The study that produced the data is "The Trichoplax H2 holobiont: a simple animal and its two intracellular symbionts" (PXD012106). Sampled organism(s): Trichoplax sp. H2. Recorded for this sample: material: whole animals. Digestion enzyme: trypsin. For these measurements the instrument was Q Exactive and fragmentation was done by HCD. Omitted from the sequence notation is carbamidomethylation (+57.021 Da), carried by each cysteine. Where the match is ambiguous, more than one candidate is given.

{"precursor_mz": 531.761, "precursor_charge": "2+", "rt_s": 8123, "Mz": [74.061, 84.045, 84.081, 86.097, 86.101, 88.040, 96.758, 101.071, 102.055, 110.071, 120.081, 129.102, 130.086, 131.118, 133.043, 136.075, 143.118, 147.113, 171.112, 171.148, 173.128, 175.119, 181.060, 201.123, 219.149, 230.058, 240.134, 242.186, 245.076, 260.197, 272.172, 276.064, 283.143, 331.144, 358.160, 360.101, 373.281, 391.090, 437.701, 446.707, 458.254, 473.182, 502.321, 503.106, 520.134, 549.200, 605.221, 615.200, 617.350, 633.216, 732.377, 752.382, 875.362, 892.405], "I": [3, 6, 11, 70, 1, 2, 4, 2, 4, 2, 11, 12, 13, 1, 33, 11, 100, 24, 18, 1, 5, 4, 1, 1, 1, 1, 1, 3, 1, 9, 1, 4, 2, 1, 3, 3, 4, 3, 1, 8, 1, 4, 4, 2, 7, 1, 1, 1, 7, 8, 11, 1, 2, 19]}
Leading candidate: GLCDDELIK
Certainty: 0.99
Mods: only the fixed ones
Formula: C44H75N11O17S
Theoretical neutral mass: 1061.5063 Da
Explained intensity: 84%
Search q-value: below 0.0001
Fragment ions:
84.045 → immonium E-H2O
84.081 → immonium K-NH3
86.097 → immonium L/I
88.040 → immonium D
102.055 → immonium E
129.102 → y1-H2O
130.086 → y1-NH3
133.043 → immonium C(cam)
143.118 → a2
147.113 → y1
171.112 → b2
242.186 → y2-H2O
245.076 → internal-DE
260.197 → y2
276.064 → internal-CD
331.144 → b3
358.160 → internal-DEL
360.101 → internal-DDE
373.281 → y3
391.090 → internal-CDD
437.701 → y7-H2O++
446.707 → y7++
502.321 → y4
520.134 → internal-CDDE
617.350 → y5
732.377 → y6
892.405 → y7